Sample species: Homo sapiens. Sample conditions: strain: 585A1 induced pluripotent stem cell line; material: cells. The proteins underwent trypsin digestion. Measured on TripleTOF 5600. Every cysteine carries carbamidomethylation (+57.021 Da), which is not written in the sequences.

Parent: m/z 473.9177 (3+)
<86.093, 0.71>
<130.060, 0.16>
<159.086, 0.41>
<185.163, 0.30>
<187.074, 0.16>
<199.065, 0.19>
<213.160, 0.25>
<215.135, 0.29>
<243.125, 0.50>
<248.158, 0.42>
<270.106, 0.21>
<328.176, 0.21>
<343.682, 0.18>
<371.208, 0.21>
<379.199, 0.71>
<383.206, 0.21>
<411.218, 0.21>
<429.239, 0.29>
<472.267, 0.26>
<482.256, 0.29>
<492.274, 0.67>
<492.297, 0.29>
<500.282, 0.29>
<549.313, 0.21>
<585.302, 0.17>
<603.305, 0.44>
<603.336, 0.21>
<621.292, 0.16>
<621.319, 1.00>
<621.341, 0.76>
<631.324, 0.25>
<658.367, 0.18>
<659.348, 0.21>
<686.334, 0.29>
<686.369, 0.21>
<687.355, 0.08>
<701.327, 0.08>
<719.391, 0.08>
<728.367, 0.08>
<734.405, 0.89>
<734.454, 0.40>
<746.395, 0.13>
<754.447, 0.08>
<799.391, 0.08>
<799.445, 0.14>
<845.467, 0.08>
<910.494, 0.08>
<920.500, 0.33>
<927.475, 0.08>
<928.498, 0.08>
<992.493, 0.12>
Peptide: LVDTAWLEIMTK - high, 99%
Elemental formula: C65H106N14O19S
Precursor error: -11.7 ppm
Protein match: Tyrosine-protein kinase BAZ1B (BAZ1B, Q9UIG0)
Order taken from the database: L1-V2, D3-T4, E8-I9, T11-K12
Fragment ions:
185.163  a2
213.160  b2
248.158  y2
371.208  internal AWL
379.199  y3
411.218  b4-18
429.239  b4
482.256  b5-18
603.305  y5-18
621.319  y5
734.405  y6
799.445  b7
920.500  y7